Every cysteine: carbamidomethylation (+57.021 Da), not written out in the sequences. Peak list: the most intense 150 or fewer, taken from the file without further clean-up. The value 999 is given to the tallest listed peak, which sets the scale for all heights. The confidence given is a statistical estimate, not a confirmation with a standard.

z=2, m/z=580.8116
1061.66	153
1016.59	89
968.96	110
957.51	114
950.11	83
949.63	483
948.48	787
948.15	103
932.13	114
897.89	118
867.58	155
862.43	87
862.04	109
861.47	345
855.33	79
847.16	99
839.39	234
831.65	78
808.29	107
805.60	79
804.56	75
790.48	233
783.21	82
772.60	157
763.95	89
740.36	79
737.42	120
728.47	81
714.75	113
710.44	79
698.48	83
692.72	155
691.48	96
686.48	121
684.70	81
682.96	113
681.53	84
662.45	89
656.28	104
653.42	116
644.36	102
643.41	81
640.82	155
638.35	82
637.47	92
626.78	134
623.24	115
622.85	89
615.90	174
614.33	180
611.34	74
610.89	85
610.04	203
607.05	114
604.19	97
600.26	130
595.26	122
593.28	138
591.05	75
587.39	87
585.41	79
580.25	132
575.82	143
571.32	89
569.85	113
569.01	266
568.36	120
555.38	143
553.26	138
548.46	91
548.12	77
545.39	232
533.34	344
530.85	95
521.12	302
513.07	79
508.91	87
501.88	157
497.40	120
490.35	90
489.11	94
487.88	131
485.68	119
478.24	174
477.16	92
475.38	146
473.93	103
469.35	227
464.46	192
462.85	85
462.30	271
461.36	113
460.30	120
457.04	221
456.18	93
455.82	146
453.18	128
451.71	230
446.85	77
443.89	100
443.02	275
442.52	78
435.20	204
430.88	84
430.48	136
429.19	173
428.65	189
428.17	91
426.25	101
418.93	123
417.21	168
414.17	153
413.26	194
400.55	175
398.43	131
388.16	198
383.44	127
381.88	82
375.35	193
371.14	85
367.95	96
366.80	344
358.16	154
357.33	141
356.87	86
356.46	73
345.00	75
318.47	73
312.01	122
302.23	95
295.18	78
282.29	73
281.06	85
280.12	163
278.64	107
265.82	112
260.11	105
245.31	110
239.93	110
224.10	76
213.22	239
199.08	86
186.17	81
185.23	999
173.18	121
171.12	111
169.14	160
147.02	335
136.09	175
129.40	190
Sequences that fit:
* VISAQEASEVK, probability 99%
Modifications: none | Elemental formula: C49H85N13O19 | Theoretical neutral mass: 1159.6085 Da | Mass error: +0.2 ppm | Share of listed intensity explained: 21% | Cleavages seen: 9 of 10 | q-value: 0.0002 | Neutral mass: 1159.609 Da | Order not shown by the fragments: E9-V10
Annotated peaks: 185.23 a(2), 948.48 y(9), 949.63 y(9) M+1, 861.47 y(8), 533.34 y(5), 147.02 y(1), 462.30 y(4), 213.22 b(2), 790.48 y(7), 375.35 y(3), 1061.66 y(10), 662.45 y(6), 611.34 b(6)-NH3

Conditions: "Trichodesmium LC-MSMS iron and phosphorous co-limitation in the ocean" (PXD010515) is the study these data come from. Organism: Trichodesmium erythraeum IMS101. Recorded for this sample: strain: IMS101. Proteins were proteolysed with trypsin. Analysis was carried out on Orbitrap Fusion. Expect fragment mass errors of up to 0.5 m/z.